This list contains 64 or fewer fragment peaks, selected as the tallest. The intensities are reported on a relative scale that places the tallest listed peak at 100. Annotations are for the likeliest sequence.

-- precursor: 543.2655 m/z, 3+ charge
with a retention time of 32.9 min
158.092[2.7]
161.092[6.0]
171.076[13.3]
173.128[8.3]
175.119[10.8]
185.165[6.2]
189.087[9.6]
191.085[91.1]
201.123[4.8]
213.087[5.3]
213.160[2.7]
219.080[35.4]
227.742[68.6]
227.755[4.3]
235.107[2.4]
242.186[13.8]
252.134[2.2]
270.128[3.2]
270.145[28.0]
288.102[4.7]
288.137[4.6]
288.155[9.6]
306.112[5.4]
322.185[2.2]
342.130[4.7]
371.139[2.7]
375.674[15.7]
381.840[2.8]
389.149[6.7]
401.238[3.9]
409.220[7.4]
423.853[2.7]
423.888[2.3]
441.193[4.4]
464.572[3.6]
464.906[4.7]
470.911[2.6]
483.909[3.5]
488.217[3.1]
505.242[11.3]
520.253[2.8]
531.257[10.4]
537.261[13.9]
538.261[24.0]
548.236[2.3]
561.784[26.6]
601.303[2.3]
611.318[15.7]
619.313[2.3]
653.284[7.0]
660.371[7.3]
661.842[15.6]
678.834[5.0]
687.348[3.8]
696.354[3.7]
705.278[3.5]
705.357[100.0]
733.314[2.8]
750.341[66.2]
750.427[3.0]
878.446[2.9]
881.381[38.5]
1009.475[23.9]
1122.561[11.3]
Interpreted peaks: 175.119 is y1 +R, 322.185 is y2 +F, 409.220 is y3 +S, 538.261 is y4 +E, 653.284 is y5 +D, 750.341 is y6 +P, 375.674 is y6++, 881.381 is y7 +M, 441.193 is y7++, 1009.475 is y8 +K, 505.242 is y8++, 1122.561 is y9 +I, 561.784 is y9++, 611.318 is y10++ +V, 661.842 is y11++ +T, 705.357 is y12++ +S, 219.080 is b2 +SM, 306.112 is b3 +S, 619.313 is b6 +TVI, 878.446 is b8 +KM, 158.092 is y1-NH3, 520.253 is y4-H2O, 733.314 is y6-NH3, 696.354 is y12-H2O++, 288.102 is b3-H2O, 389.149 is b4-H2O, 488.217 is b5-H2O, 601.303 is b6-H2O, 191.085 is a2, 537.261 is precursor-H2O+++, 161.092 is int(ST-CO), 171.076 is int(ST-H2O), 173.128 is int(TV-CO), 185.165 is int(VI-CO), 189.087 is int(ST), 201.123 is int(TV), 213.087 is int(PD), 213.160 is int(VI), 235.107 is int(SF), 242.186 is int(IK), 270.145 is int(STV-H2O), 288.155 is int(STV), 342.130 is int(PDE), 401.238 is int(STVI)
Hits:
- SMSTVIKMPDESFR, probability 99%
Mods: none; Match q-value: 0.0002; Precursor neutral mass: 1626.775 Da

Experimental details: Proteins were subjected to digestion with trypsin. Ion dissociation was performed by HCD.